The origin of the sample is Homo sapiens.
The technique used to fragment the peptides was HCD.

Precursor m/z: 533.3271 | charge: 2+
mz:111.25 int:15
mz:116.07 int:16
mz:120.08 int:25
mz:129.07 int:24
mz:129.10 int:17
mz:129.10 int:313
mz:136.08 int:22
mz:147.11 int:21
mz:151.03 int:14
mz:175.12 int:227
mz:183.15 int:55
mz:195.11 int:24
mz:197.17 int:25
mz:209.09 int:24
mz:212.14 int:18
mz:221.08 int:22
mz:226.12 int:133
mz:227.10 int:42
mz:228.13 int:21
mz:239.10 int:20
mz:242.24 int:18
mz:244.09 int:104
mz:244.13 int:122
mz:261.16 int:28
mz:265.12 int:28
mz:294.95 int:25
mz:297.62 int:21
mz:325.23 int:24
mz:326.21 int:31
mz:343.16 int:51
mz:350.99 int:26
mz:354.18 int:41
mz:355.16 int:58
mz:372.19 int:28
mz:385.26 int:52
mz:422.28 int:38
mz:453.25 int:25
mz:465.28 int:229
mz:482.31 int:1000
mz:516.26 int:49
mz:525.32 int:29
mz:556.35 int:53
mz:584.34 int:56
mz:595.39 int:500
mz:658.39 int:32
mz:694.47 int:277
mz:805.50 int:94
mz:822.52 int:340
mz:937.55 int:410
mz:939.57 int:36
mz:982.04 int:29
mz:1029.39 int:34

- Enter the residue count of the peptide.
  Number of residues: 9.

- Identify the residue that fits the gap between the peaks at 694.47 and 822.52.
  It works out to 128.05, which fits glutamine (Q) (residue mass 128.06).

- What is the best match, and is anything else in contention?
  KDQVLPPLR
Estimated confidence: 99%
Also possible: none in contention

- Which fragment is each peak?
  175.12 -> y1, 195.11 -> internal PP, 226.12 -> b2-18, 227.10 -> b2-17, 228.13 -> internal QV, 244.09 -> internal DQ, 244.13 -> b2, 343.16 -> internal DQV, 354.18 -> b3-18, 355.16 -> b3-17, 372.19 -> b3, 385.26 -> y3, 453.25 -> b4-18, 465.28 -> y4-17, 482.31 -> y4, 556.35 -> a5, 584.34 -> b5, 595.39 -> y5, 694.47 -> y6, 805.50 -> y7-17, 822.52 -> y7, 937.55 -> y8

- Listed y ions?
  y1, y3, y4, y5, y6, y7 and y8.

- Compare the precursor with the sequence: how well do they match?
  Against the calculated m/z of 533.3244, the error is +5.1 ppm.

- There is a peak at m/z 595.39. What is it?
  You are looking at y5 at m/z 595.39, which corresponds to the last 5 residues (LPPLR), charge 1+.

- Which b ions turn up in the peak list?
  b2, b3 and b5.